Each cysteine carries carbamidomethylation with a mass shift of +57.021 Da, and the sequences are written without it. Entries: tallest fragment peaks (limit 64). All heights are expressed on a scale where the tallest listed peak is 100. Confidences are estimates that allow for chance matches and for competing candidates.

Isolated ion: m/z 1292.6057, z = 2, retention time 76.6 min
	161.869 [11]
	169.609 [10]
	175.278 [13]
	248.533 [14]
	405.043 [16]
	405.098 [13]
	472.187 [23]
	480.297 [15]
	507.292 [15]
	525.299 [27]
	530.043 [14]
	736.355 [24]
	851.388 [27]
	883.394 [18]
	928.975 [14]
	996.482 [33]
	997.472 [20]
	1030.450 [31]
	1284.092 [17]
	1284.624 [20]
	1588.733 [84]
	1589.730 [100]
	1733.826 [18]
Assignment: IPVSQPGMADPHQLFDDTSSAQSR (60%)
Measured neutral mass: 2583.197 Da
Peak annotations:
1589.73: y14 isotope
1588.73: y14
996.48: b10
1030.45: y19^2
525.30: b5
851.39: y8
736.36: y7
472.19: internal PGMAD
1733.83: b16
1284.09: p-17^2
507.29: b5-18

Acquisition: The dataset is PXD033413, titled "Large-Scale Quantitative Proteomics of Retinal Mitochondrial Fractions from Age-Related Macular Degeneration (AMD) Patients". Organism(s): Homo sapiens. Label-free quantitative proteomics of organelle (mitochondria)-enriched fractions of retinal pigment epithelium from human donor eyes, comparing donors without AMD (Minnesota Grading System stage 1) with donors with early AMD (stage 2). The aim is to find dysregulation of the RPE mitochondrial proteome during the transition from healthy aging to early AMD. Recorded for this sample: material: retinal pigment epithelium, organelle-enriched fraction; clinical group: no AMD (Minnesota Grading System stage 1). Digested with trypsin. Source instrument: Orbitrap Fusion Lumos.